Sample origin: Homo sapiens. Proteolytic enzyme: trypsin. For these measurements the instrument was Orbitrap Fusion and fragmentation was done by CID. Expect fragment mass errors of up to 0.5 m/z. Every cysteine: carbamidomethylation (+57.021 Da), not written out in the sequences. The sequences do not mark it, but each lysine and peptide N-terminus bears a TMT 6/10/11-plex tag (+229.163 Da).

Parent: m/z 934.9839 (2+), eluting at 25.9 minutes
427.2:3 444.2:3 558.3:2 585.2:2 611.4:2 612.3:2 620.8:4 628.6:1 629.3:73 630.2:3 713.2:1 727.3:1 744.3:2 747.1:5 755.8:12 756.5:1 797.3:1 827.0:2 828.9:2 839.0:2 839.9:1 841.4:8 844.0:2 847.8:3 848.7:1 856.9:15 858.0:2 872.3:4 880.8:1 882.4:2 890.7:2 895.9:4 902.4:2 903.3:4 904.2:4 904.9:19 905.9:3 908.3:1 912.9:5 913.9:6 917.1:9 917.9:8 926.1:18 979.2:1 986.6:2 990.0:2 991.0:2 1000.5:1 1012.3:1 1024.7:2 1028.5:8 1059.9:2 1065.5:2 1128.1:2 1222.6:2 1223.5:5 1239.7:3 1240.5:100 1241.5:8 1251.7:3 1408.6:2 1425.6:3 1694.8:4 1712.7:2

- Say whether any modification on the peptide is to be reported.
  Modifications to report: none.

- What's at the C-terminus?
  Arginine, symbol R.

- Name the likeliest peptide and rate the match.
  EQAWQRPDGQPATR (prob. 99%)

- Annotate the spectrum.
  - 427.2: y4-NH3
- 444.2: y4
- 558.3: b3
- 612.3: y6-NH3
- 620.8: b8^2
- 629.3: y6
- 630.2: y6 isotope
- 755.8: y13^2
- 841.4: y8
- 872.3: b5
- 926.1: parent-H2O^2
- 1028.5: b6
- 1222.6: b8-H2O
- 1223.5: b8-NH3
- 1240.5: b8
- 1241.5: b8 isotope
- 1425.6: b10
- 1694.8: b13

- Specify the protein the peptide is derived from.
  Basement membrane-specific heparan sulfate proteoglycan core protein (HSPG2, P98160), residues 1061 to 1074.

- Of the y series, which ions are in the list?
  y4, y6, y8 and y13.

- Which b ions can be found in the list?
  b3, b5, b6, b8, b10 and b13.